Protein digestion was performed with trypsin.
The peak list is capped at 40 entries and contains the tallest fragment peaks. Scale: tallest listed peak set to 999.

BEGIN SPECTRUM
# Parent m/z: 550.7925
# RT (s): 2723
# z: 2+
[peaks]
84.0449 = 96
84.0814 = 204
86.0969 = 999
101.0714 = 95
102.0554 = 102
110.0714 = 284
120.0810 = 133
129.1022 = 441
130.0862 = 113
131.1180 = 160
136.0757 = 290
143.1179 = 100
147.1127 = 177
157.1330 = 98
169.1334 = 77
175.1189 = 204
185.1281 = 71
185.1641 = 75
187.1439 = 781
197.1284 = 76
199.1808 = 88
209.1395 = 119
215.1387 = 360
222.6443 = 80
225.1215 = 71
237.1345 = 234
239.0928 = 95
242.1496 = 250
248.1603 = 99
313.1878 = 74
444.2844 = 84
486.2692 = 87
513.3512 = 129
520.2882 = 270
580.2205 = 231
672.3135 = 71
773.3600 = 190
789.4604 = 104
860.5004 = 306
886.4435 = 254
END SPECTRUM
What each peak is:
147.1127  y1
672.3135  y6
773.3600  y7
886.4435  y8
215.1387  b2
129.1022  y1-H2O
130.0862  y1-NH3
197.1284  b2-H2O
187.1439  a2
84.0814  Imm-K-NH3
86.0969  Imm-L/I
110.0714  Imm-H
Candidates:
  TIITDMAHAK - 90%
Elemental formula: C47H81N13O15S; Precursor neutral mass: 1099.570 Da; Order not shown by the fragments: T1-I2, D5-A9